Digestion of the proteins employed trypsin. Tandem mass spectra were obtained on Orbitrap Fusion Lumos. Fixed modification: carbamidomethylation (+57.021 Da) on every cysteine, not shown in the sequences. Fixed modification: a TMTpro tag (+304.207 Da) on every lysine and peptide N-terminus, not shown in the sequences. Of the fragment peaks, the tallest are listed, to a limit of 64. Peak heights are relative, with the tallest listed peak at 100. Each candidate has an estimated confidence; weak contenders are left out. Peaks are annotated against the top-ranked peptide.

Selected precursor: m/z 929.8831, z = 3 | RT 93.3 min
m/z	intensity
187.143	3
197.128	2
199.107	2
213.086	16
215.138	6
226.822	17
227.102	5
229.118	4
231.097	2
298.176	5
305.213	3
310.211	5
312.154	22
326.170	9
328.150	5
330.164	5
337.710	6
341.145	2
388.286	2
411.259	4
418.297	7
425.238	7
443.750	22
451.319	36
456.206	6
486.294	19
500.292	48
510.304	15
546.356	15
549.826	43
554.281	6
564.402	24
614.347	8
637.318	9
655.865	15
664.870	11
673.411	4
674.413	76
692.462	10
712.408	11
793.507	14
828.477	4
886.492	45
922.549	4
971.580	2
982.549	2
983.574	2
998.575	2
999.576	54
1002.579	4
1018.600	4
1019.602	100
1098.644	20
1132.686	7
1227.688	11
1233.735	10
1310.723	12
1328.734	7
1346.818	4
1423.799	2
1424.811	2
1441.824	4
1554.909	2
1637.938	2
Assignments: 451.319: y1+ +K | 564.402: y2+ +L | 692.462: y3+ +Q | 793.507: y4+ +T | 922.549: y5+ +E | 1019.602: y6+ +P | 510.304: y6++ | 1132.686: y7+ +L | 1233.735: y8+ +T | 1346.818: y9+ +I | 418.297: b1+ +L | 546.356: b2+ +Q | 674.413: b3+ +Q | 886.492: b5+ +PD | 999.576: b6+ +I | 1098.644: b7+ +V | 1227.688: b8+ +E | 1328.734: b9+ +T | 1441.824: b10+ +L | 1554.909: b11+ +I | 1002.579: y6-NH3+ | 982.549: b6-NH3+ | 1310.723: b9-H2O+ | 1423.799: b10-H2O+ | 1637.938: b12-H2O+ | 971.580: a6+ | 187.143: int. TL-CO | 197.128: int. TL-H2O | 199.107: int. PE-CO | 213.086: int. PD | 215.138: int. TL | 227.102: int. PE | 229.118: int. DI | 231.097: int. ET | 312.154: int. VET-H2O | 326.170: int. PDI | 328.150: int. PET | 330.164: int. VET | 341.145: int. QPD | 425.238: int. PDIV | 456.206: int. PETQ | 554.281: int. PDIVE | 305.213: intact tag | 1424.811: b10-H2O+ 13C
Possible identities:
- LQQPDIVETLITLPETQLK, probability 99%
PTMs: only the fixed ones
Molecular formula: C114[13C]14H217N25[15N]4O38
Precursor mass error: -0.6 ppm
Backbone bonds with an ion: 17 of 18
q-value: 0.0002
Neutral mass: 2786.627 Da